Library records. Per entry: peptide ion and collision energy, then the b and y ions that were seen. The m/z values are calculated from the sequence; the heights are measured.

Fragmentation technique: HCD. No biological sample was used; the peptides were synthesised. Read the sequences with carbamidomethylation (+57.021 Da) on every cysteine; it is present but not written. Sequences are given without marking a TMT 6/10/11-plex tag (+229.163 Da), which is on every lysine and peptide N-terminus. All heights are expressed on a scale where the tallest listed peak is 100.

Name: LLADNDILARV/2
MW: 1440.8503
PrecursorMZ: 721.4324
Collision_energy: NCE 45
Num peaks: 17
274.19 13 y2
343.25 100 b1
345.22 11 y3
456.34 48 b2
458.31 9 y4
527.38 25 b3
571.39 47 y5
642.40 32 b4
686.42 3 y6
756.45 8 b5
800.46 21 y7
871.47 73 b6
915.49 3 y8
984.56 9 b7
986.53 4 y9
1097.64 1 b8
1099.61 5 y10

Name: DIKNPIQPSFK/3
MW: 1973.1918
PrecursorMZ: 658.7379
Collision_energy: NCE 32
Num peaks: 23
345.20 9 b1
354.22 7 y4²⁺
376.28 12 y1
408.27 6 b3²⁺
458.28 3 b2
465.29 47 b4²⁺
513.82 31 b5²⁺
523.34 10 y2
570.36 72 b6²⁺
610.38 12 y3
634.39 93 b7²⁺
707.43 100 y4
726.43 3 b9²⁺
758.97 2 y9²⁺
815.51 8 y10²⁺
835.49 21 y5
929.58 9 b4
948.57 2 y6
1026.63 2 b5
1045.62 8 y7
1139.72 5 b6
1159.67 3 y8
1267.78 6 b7

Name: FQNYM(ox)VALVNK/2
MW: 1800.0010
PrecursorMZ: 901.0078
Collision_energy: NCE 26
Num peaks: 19
376.28 100 y1
377.24 44 b1
490.32 96 y2
505.30 36 b2
589.39 53 y3
619.34 36 b3
702.47 47 y4
773.51 57 y5
782.40 48 b4
872.58 23 y6
929.44 19 b5
1019.61 15 y7
1028.51 24 b6
1099.54 18 b7
1212.63 23 b8
1296.72 17 y9
1311.70 45 b9
1424.78 34 y10
1425.74 18 b10

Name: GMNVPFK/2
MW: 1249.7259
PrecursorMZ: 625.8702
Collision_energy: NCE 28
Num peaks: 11
287.19 6 b1
376.28 12 y1
418.23 10 b2
523.34 2 y2
532.28 20 b3
620.40 100 y3
631.34 73 b4
719.47 9 y4
833.51 7 y5
875.46 5 b6
964.55 3 y6

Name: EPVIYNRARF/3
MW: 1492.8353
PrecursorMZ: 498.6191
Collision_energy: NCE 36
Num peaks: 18
166.09 5 y1
275.17 2 y4²⁺
322.19 2 y2
332.19 3 y5²⁺
359.21 63 b1
393.22 11 y3
413.72 3 y6²⁺
456.27 40 b2
470.26 3 y7²⁺
519.80 2 y8²⁺
551.32 9 b7²⁺
555.33 100 b3
568.32 60 y9²⁺
586.83 5 b8²⁺
668.42 27 b4
826.43 2 y6
831.48 3 b5
939.52 1 y7

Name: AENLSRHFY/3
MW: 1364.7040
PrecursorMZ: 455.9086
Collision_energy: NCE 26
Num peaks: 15
182.08 23 y1
301.21 3 b1
329.15 13 y2
355.17 2 y5²⁺
411.72 2 y6²⁺
430.25 10 b2
450.76 39 b6²⁺
519.29 100 b7²⁺
544.29 31 b3
592.82 27 b8²⁺
622.31 5 y4
657.38 3 b4
709.34 28 y5
822.43 4 y6
900.51 6 b6

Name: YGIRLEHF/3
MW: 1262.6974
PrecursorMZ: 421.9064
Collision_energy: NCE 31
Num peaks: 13
166.09 24 y1
303.15 5 y2
360.22 17 b4²⁺
393.23 2 b1
416.77 5 b5²⁺
432.19 1 y3
450.26 11 b2
481.29 100 b6²⁺
545.27 2 y4
549.82 37 b7²⁺
563.34 5 b3
871.48 3 y7
961.57 6 b6

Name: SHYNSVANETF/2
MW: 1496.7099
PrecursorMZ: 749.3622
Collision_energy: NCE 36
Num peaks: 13
166.09 36 y1
267.13 27 y2
409.70 100 b5²⁺
454.26 59 b2
459.24 17 b6²⁺
494.76 29 b7²⁺
616.30 12 b9²⁺
617.32 39 b3
731.37 56 b4
818.40 68 b5
917.47 45 b6
988.50 36 b7
1102.55 29 b8